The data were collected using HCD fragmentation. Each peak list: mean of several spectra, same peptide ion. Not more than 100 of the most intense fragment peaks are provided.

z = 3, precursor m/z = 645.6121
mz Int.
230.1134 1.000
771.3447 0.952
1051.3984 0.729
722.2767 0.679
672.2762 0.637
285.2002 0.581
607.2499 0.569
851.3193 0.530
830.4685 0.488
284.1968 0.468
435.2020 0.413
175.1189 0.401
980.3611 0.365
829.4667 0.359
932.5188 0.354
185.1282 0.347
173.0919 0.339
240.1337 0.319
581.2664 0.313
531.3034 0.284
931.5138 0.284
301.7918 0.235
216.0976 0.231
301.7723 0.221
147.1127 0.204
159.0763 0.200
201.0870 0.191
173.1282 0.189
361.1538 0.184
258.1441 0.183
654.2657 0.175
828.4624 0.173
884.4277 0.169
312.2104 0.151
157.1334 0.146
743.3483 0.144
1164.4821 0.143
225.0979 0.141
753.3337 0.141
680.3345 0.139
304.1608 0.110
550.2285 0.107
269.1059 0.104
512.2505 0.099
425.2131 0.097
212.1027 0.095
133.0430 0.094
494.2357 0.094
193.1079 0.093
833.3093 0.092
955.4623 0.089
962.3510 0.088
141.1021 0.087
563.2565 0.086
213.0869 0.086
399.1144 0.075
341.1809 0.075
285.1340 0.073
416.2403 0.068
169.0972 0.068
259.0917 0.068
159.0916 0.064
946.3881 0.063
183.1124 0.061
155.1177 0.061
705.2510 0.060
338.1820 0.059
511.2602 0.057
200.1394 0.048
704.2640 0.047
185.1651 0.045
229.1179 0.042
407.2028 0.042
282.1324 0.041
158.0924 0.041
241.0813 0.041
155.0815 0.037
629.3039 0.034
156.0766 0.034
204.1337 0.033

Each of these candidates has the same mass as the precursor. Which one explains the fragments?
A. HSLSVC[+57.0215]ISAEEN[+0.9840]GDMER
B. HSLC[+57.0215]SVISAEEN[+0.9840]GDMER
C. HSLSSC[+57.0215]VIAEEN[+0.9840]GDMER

(C)

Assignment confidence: very strong
Annotated peaks:
ion	m/z
Imm-C(cam)	133.0430
internal IA-CO	157.1334
y1-NH3	158.0924
internal AE-CO	173.0919
y1	175.1189
internal IA	185.1282
internal AE	201.0870
b2	225.0979
internal EE-H2O	241.0813
internal EE	259.0917
internal VIA	284.1968
y2	304.1608
b3	338.1820
b4-H2O	407.2028
b4	425.2131
y3	435.2020
b5-H2O	494.2357
b5	512.2505
y4	550.2285
y5	607.2499
b6-H2O	654.2657
b6	672.2762
y6-H2O	704.2640
y6-NH3	705.2510
y6	722.2767
a7	743.3483
b7-H2O	753.3337
b7	771.3447
y7-H2O	833.3093
y7	851.3193
b8	884.4277
b9	955.4623
y8-H2O	962.3510
y8	980.3611
y9	1051.3984
y10	1164.4821